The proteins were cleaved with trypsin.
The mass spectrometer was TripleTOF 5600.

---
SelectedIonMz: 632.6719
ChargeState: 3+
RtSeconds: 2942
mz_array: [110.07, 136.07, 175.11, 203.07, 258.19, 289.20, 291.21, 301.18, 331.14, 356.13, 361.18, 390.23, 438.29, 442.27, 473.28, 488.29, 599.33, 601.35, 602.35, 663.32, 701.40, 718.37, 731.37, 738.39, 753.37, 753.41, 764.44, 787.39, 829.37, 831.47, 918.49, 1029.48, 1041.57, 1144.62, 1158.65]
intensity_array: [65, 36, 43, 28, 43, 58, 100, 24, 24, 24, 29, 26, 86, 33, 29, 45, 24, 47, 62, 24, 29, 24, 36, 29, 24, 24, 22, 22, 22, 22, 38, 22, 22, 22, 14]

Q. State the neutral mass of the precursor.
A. Taking the proton mass 1.00728 off the m/z and then multiplying by 3 gives 1894.994 Da.

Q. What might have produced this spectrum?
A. [iTRAQ4plex]-ITEQDLSQVHYFK[iTRAQ4plex] [0.99]

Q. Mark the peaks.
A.
291.21,y1
438.29,y2
601.35,y3
301.18,y3^2+
738.39,y4
258.19,b1
488.29,b3
731.37,b5
599.33,b4-NH3

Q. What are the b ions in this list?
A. b1, b3 and b5.

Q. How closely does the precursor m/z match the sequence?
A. Theory gives m/z 632.6750; the error is then -4.9 ppm.

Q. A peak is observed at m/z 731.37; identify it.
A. m/z: 731.37 | Ion: b5 | Description: the first 5 residues (ITEQD), charge 1+